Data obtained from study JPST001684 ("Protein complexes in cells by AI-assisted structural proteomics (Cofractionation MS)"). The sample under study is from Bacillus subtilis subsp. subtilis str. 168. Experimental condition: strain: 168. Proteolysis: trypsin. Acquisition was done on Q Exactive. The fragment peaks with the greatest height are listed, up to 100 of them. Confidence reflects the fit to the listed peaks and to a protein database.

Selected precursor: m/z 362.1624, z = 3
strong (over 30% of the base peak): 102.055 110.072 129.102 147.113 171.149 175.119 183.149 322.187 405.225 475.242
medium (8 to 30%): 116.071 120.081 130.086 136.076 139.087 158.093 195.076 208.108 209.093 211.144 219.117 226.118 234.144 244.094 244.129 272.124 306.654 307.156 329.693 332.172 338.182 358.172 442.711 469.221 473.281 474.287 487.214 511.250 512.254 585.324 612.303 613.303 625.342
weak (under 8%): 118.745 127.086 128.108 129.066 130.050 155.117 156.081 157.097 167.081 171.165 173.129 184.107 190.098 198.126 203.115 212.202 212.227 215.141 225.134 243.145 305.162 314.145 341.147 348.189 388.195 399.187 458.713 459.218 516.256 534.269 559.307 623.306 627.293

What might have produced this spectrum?
DKNEEM(+15.99)FR
Reliability: 98%
Other possibilities: nothing close

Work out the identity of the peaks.
102.055 -> Imm-E | 120.081 -> Imm-F | 158.093 -> y_1-NH3 | 175.119 -> y_1 | 226.118 -> b_2-H2O | 244.129 -> b_2 | 305.162 -> y_2-NH3 | 322.187 -> y_2 | 341.147 -> b_3-NH3 | 358.172 -> b_3 | 405.225 -> y_3-CH4SO | 459.218 -> a_4 | 469.221 -> y_3 | 487.214 -> b_4 | 534.269 -> y_4-CH4SO

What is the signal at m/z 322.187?
The signal at m/z 322.187 corresponds to y_2, namely the last 2 residues (FR), charge 1+.